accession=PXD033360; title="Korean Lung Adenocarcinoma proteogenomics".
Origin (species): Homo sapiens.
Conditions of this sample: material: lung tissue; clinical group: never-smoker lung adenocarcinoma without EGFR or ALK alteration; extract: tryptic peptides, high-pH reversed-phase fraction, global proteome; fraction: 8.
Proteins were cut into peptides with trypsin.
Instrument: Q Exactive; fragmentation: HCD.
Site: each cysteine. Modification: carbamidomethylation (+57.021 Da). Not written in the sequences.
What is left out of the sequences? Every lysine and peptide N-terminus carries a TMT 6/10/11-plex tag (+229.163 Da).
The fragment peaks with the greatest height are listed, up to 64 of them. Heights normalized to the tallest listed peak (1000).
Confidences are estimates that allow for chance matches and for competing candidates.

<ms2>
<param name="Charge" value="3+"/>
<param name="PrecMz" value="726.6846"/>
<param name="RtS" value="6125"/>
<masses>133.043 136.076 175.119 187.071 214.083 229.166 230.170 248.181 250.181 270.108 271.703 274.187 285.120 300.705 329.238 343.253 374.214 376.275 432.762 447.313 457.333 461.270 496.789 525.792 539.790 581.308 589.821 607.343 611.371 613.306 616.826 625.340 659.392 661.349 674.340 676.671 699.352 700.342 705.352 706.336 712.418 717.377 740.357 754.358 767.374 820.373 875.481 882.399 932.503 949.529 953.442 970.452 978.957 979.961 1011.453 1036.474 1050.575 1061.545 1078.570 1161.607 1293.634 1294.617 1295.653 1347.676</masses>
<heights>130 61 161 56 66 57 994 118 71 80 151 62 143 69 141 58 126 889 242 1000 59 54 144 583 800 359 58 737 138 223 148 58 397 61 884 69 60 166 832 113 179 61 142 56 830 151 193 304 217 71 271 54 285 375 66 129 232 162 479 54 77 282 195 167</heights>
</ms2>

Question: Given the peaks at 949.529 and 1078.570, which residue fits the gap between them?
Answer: The two peaks differ by 129.041; this matches glutamate (E), residue mass 129.043.

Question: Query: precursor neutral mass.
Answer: The calculation (m/z − 1.00728) × 3 returns 2177.032 Da.

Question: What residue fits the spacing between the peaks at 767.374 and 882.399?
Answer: The match is aspartate (D): gap 115.025, residue mass 115.027.

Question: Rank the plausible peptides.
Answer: LRETYGEM(ox)ADCCAK
Conf.: 99%

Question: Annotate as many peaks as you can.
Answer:
mz,ion
376.28,y1+
447.31,y2+
607.34,y3+
767.37,y4+
882.40,y5+
953.44,y6+
343.25,b1+
250.18,b2++
949.53,b6+
1078.57,b7+
539.79,b7++
613.31,b8++
706.34,b10++
1036.47,y7-CH4SO+
611.37,b3-NH3+
712.42,b4-NH3+
875.48,b5-NH3+
932.50,b6-NH3+
1061.55,b7-NH3+
1161.61,b8-CH4SO+
1347.68,b10-CH4SO+
1050.58,a7+
705.35,parent-CH4SO+++
187.07,internal-GE
133.04,imm(C(cam))
136.08,imm(Y)
230.17,cleaved tag

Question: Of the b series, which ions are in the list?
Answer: b1, b2, b6, b7, b8 and b10.